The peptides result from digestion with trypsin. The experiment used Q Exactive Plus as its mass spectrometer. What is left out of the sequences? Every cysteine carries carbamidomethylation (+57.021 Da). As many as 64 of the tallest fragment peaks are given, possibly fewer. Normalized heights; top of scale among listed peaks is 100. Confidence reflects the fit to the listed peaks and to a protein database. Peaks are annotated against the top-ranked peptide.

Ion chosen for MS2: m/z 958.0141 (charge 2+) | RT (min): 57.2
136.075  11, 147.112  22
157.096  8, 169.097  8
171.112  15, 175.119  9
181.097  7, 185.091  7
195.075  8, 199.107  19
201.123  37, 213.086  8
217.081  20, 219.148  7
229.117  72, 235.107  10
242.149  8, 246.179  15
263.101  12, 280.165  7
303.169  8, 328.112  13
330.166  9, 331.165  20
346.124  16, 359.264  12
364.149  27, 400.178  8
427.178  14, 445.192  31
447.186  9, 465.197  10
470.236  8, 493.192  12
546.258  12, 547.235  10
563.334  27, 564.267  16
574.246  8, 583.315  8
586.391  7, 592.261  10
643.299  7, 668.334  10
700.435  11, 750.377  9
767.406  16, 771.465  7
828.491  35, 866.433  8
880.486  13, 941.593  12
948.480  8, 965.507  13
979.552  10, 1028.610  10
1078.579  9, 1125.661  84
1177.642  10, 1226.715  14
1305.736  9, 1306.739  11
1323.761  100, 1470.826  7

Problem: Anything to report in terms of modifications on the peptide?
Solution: No.

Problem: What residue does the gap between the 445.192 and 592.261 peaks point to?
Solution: Observed difference: 147.069. Matching residue: phenylalanine (F). Residue mass: 147.068.

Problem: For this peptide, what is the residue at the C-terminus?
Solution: Residue: lysine (K).

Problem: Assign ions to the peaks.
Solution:
147.112 → y(1)
246.179 → y(2)
359.264 → y(3)
586.391 → y(5)
700.435 → y(6)
771.465 → y(7)
828.491 → y(8)
1028.610 → y(10)
1125.661 → y(11)
563.334 → y(11)++
1226.715 → y(12)
1323.761 → y(13)
1470.826 → y(14)
229.117 → b(2)
330.166 → b(3)
445.192 → b(4)
592.261 → b(5)
1305.736 → y(13)-H2O
1306.739 → y(13)-NH3
427.178 → b(4)-H2O
574.246 → b(5)-H2O
201.123 → a(2)
564.267 → a(5)
157.096 → internal PS-CO
171.112 → internal LG
181.097 → internal PT-H2O
185.091 → internal PS
199.107 → internal PT
217.081 → internal TD
235.107 → internal DF-CO
242.149 → internal LGA
263.101 → internal DF
328.112 → internal ETD-H2O
346.124 → internal ETD
364.149 → internal TDF
493.192 → internal ETDF

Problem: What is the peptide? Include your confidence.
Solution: VETDFPTPSLGANQVIVK (0.99)

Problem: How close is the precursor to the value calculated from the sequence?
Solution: By calculation the m/z is 958.0122, which means an error of +2.0 ppm.

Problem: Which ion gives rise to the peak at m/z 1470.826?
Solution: The m/z 1470.826 peak is y(14), meaning the last 14 residues (FPTPSLGANQVIVK), charge 1+.

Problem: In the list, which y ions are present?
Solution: y1, y2, y3, y5, y6, y7, y8, y10, y11, y12, y13 and y14.